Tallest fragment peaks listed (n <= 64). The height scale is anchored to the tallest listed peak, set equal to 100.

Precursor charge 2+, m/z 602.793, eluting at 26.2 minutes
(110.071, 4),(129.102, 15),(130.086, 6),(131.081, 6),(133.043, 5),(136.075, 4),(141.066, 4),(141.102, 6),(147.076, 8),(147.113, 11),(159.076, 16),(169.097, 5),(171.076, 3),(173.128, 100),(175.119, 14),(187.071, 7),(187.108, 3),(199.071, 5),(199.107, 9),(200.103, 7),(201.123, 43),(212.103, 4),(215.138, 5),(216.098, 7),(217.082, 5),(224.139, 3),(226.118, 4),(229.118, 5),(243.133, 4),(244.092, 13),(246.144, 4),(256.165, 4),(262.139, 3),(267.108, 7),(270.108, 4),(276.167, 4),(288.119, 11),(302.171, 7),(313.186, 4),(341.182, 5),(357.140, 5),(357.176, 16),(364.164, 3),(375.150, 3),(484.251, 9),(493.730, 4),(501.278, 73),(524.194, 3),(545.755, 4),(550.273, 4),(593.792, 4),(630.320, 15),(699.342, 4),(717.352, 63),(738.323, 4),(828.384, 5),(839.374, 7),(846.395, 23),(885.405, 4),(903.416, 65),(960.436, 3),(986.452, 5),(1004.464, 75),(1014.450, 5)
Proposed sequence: SLTGESEPQTR
Confidence: 99%
Not ruled out: none
Monoisotopic mass: 1203.5731 Da; Share of listed intensity explained: 75%; Backbone bonds with an ion: 8 of 10; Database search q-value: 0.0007; Precursor neutral mass: 1203.571 Da; Specificity: one end was not made by the enzyme
Peak labels: 173.13 = a2 | 1004.46 = y9 | 501.28 = y4 | 903.42 = y8 | 717.35 = y6 | 201.12 = b2 | 846.40 = y7 | 159.08 = internal TG | 630.32 = y5 | 175.12 = y1 | 288.12 = internal TGE | 484.25 = y4-NH3 | 187.07 = internal GE | 302.17 = b3 | 131.08 = internal TG-CO | 199.07 = internal ES-H2O | 217.08 = internal ES | 986.45 = y9-H2O | 341.18 = b4-H2O | 215.14 = internal LT | 828.38 = y7-H2O | 270.11 = internal TGE-H2O | 885.41 = y8-H2O | 226.12 = internal PQ | 493.73 = y9-H2O(2+) | 593.79 = precursor-H2O(2+) | 699.34 = y6-H2O | 276.17 = y2 | 550.27 = y10-H2O(2+) | 141.07 = internal TG-H2O | 375.15 = internal TGES

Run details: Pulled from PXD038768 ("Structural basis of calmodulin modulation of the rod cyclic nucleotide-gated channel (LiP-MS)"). The sample was sourced from Bos taurus. Sample details: material: rod outer segment membranes. Proteolysis: trypsin. Mass spectrometer Orbitrap Exploris 480, fragmentation HCD.